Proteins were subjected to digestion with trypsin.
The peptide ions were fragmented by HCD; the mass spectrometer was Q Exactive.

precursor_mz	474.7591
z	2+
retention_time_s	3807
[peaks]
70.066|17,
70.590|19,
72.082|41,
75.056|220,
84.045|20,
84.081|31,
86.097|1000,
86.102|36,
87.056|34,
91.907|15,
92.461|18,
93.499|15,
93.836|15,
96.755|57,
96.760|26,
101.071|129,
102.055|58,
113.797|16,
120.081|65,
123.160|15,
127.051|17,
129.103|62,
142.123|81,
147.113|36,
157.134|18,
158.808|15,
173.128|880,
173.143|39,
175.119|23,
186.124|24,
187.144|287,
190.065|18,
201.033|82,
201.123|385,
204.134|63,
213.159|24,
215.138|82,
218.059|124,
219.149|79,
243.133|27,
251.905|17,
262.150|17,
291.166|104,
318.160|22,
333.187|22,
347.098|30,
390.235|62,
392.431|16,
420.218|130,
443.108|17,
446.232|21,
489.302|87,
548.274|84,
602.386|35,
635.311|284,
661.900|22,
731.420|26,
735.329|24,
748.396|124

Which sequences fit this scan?
SLLSQSASR (99%)

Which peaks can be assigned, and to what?
86.097 [immonium L/I], 173.128 [a2], 201.123 [b2], 635.311 [y6], 420.218 [y4], 101.071 [immonium Q], 748.396 [y7], 548.274 [y5], 175.119 [y1], 318.160 [y6++], 333.187 [y3], 84.045 [immonium Q-NH3], 262.150 [y2]
Apparently also in the isolation window: GC(cam)EIVVSGK [z=2] - 147.113 [y1], 204.134 [y2], 218.059 [b2], 291.166 [y3], 390.235 [y4], 489.302 [y5], 602.386 [y6]